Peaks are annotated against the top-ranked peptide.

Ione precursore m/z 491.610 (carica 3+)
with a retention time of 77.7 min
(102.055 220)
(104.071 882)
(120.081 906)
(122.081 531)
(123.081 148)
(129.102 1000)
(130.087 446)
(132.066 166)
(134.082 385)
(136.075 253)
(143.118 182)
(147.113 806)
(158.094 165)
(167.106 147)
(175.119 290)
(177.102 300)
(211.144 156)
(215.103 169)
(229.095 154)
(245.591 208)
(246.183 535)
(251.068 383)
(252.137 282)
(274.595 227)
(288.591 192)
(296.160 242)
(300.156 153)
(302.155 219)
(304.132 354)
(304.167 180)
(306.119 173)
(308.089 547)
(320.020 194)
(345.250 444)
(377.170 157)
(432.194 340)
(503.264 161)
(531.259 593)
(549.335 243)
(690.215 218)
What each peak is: y(1) at 147.113, y(2) at 246.183, y(3) at 345.250, b(2) at 304.132, b(3) at 432.194, b(4) at 531.259, y(1)-NH3 at 130.087, a(1) at 129.102, a(4) at 503.264, int. DAI at 300.156
Leading candidate: (cam)-VM(ox)QVLNADAIVVK (0.90)
Chemical formula: C64H113N17O20S
Calculated mass: 1471.8069 Da
Protein's organism: Homo sapiens
Neutral mass: 1471.808 Da
Order not shown by the fragments: V1-M2, L5-I10

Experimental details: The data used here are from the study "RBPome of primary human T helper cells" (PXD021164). Species of origin: Homo sapiens. Recorded for this sample: material: CD4+ T helper cells (TH0 culture); treatment: UV crosslinking; extract: oligo-dT RNA interactome capture eluate, RNase treated. Digestion enzyme: trypsin. Fragmentation by HCD; spectra measured on Q Exactive HF.